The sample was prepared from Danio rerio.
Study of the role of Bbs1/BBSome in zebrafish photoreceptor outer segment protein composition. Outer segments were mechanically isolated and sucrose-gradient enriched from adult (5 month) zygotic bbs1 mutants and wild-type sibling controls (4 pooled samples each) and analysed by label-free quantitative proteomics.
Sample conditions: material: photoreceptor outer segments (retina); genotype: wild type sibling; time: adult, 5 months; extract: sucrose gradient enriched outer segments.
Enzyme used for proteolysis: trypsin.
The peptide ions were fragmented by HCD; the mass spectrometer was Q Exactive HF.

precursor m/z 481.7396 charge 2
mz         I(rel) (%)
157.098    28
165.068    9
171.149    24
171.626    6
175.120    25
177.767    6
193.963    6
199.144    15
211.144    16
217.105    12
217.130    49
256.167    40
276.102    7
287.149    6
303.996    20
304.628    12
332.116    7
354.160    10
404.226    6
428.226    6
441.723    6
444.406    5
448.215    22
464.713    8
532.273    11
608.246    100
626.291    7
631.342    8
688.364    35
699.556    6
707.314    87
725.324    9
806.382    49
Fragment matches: y1+ at 175.120 | y4+ at 448.215 | y5+ at 608.246 | y5++ at 304.628 | y6+ at 707.314 | y6++ at 354.160 | y7+ at 806.382 | b2+ at 157.098 | b3+ at 256.167 | VV-CO internal at 171.149 | VV internal at 199.144
Call: GVVVC[Carbamidomethyl]TGDR (0.99)
Modified residues: carbamidomethylation on C5
Formula: C38H67N13O14S
Theoretical neutral mass: 961.4651 Da
Explained intensity: 62%
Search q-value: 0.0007
Species: Danio rerio
Observed mass: 961.465 Da